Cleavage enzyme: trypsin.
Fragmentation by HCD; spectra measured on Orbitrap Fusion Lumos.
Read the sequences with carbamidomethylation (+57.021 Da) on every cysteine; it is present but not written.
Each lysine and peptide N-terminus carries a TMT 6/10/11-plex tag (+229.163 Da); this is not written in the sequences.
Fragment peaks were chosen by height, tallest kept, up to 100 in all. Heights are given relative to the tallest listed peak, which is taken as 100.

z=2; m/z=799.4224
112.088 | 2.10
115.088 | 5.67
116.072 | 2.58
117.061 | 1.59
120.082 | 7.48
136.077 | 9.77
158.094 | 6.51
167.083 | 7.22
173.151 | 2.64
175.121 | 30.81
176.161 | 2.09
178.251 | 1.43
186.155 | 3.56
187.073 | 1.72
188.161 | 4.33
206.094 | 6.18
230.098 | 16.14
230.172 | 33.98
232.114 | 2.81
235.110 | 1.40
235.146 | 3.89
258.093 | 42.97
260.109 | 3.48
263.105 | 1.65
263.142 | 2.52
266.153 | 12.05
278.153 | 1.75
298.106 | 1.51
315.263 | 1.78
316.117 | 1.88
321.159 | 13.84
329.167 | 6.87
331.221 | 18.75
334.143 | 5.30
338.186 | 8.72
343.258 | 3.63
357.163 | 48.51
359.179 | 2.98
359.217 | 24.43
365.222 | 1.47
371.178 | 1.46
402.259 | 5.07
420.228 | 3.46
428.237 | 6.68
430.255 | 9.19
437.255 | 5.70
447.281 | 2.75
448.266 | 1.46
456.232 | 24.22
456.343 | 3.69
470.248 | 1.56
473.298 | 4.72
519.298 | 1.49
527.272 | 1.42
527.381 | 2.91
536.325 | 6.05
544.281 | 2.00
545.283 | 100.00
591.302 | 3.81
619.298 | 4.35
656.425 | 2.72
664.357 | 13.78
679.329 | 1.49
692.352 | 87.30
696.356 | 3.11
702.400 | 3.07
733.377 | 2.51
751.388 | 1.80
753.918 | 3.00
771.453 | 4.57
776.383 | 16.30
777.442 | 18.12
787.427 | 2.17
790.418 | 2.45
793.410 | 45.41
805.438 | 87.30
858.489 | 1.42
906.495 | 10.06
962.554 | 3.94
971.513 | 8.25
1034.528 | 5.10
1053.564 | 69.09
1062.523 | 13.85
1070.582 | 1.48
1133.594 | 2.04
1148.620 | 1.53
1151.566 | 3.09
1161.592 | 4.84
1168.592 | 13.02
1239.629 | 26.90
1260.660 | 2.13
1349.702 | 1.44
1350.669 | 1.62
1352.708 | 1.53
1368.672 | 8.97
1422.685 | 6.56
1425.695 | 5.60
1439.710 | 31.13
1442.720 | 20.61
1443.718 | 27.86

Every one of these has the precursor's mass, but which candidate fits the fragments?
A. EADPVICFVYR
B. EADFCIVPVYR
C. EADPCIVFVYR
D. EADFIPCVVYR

D: EADFIPCVVYR. Per candidate, the matched b and y ions number 12 for A, 14 for B, 12 for C and 18 for D.

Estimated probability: 99%
Fragment annotation: 112.09 -> Imm-R-NH3, 120.08 -> Imm-F, 136.08 -> Imm-Y, 158.09 -> y1-NH3, 175.12 -> y1, 187.07 -> internal AD, 230.10 -> internal PC-CO, 230.17 -> intact tag, 232.11 -> internal CV-CO, 235.11 -> internal DF-CO, 235.15 -> internal VY-CO, 258.09 -> internal PC, 260.11 -> internal CV, 263.11 -> internal DF, 263.14 -> internal VY, 321.16 -> y2-NH3, 331.22 -> a1, 334.14 -> internal ADF, 338.19 -> y2, 357.16 -> internal PCV, 359.18 -> internal CVV, 359.22 -> b1, 371.18 -> internal IPC, 402.26 -> a2, 420.23 -> y3-NH3, 430.26 -> b2, 437.26 -> y3, 456.23 -> internal PCVV, 470.25 -> internal IPCV, 519.30 -> y4-NH3, 527.27 -> b3-H2O, 536.33 -> y4, 545.28 -> b3, 619.30 -> internal PCVVY, 664.36 -> a4, 679.33 -> y5-NH3, 692.35 -> b4, 696.36 -> y5, 776.38 -> y6-NH3, 777.44 -> a5, 787.43 -> b5-H2O, 790.42 -> parent-H2O 2+, 793.41 -> y6, 805.44 -> b5, 906.50 -> y7, 1034.53 -> a7, 1053.56 -> y8, 1062.52 -> b7, 1133.59 -> a8, 1151.57 -> y9-NH3, 1161.59 -> b8, 1168.59 -> y9, 1239.63 -> y10, 1260.66 -> b9